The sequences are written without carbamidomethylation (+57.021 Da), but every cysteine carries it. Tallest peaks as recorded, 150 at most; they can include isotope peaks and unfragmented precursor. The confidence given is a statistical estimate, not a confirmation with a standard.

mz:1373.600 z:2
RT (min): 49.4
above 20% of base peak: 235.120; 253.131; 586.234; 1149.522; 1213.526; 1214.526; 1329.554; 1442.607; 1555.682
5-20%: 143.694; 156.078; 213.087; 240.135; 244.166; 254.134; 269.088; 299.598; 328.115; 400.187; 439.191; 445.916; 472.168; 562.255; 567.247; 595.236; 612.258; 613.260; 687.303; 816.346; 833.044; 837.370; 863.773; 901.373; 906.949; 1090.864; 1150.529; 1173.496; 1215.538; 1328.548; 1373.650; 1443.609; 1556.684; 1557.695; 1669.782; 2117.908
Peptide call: GNDETIGFEDILNDPSQSEVM(+15.99)GEPH
P(correct): 90%
PTMs: oxidation on M21; Calculated monoisotopic mass: 2745.1712 Da; Explained intensity: 71%; Protein's organism: Homo sapiens; Neutral mass: 2745.185 Da
Assigned peaks: 156.078 -> y1, 213.087 -> DP internal, 235.120 -> y2-H2O, 253.131 -> y2, 254.134 -> y2 isotope, 269.088 -> b3-H2O, 400.187 -> PSQS internal, 439.191 -> y4, 586.234 -> y5, 612.258 -> b6-H2O, 687.303 -> b7, 816.346 -> b8-H2O, 901.373 -> y8, 1149.522 -> y11-CH4SO, 1150.529 -> y11-CH4SO isotope, 1213.526 -> y11, 1214.526 -> y11 isotope, 1215.538 -> y11 2nd isotope, 1328.548 -> y12, 1442.607 -> y13, 1443.609 -> y13 isotope, 1555.682 -> y14, 1556.684 -> y14 isotope, 1557.695 -> y14 2nd isotope

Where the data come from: organism=Homo sapiens. Fragmentation used: HCD.